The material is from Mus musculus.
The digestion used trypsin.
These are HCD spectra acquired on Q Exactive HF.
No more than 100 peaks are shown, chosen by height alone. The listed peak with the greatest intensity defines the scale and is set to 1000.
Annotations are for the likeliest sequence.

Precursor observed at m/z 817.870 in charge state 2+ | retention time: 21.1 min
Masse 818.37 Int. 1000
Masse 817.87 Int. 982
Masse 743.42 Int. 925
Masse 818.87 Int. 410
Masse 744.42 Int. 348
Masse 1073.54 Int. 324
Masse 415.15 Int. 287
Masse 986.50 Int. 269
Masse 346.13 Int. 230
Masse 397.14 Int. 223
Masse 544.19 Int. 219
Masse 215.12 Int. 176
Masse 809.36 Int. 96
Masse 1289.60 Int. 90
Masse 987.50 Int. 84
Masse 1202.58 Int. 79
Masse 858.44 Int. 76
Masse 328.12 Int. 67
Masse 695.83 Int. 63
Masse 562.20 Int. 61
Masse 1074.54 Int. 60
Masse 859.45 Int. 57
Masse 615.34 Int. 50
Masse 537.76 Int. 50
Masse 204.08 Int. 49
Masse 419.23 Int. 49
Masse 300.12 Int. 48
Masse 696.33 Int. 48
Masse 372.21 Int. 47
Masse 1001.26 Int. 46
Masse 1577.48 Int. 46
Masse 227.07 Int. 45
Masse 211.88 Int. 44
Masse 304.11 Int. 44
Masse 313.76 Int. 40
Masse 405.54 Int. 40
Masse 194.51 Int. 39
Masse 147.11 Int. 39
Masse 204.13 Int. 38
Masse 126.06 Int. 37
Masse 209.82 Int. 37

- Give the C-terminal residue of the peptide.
  That is lysine (K).

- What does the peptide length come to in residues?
  16 residues in total.

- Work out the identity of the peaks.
  y1 147.11 | y2 204.13 | b2-H2O 227.07 | DTS internal 304.11 | b3-H2O 328.12 | b3 346.13 | b4-H2O 415.15 | y4 419.23 | b5-H2O 544.19 | b5 562.20 | y14^2 695.83 | y14^2+i 696.33 | y7 743.42 | y7+i 744.42 | precursor^2 817.87 | precursor^2+i 818.37 | precursor^2+2i 818.87 | y8 858.44 | y8+i 859.45 | y10 986.50 | y10+i 987.50 | y11 1073.54 | y11+i 1074.54 | y12 1202.58 | y13 1289.60

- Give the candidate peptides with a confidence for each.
  * (+42.01)-SDTSESGADPARSQGK	99%

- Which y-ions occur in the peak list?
  y1, y2, y4, y7, y8, y10, y11, y12, y13 and y14.

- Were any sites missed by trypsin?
  1 found, after R12.